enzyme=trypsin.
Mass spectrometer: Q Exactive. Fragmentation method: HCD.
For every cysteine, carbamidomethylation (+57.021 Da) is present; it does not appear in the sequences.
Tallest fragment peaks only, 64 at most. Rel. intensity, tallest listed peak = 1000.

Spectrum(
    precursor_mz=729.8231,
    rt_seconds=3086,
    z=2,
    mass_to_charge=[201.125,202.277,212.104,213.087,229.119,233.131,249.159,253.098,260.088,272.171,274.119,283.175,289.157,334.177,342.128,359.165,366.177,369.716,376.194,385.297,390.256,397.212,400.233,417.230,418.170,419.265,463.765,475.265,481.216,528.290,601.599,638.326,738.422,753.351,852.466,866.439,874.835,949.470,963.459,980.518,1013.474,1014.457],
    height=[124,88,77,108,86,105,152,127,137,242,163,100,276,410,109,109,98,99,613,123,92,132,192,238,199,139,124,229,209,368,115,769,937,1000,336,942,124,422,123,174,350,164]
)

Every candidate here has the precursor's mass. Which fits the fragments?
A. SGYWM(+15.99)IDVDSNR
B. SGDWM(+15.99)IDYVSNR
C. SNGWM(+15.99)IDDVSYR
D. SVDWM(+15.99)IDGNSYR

Selected: B, SGDWM(+15.99)IDYVSNR. The number of matched b and y ions is 2 for A, 7 for B, 1 for C and 0 for D.

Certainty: 0.99
Marked peaks: 201.13: ID-CO internal | 229.12: ID internal | 260.09: b3+ | 359.17: y3-NH3+ | 376.19: y3+ | 475.27: y4+ | 638.33: y5+ | 753.35: y6+ | 866.44: y7+ | 949.47: y8-CH4SO+ | 1013.47: y8+
Probable second peptide in the scan: VAYIPDEM(+15.99)AAQQNPLQQPR (3+, m/z 729.03): 272.17: y2+ | 334.18: b3+ | 400.23: y3+ | 528.29: y4+ | 738.42: y6+ | 852.47: y7+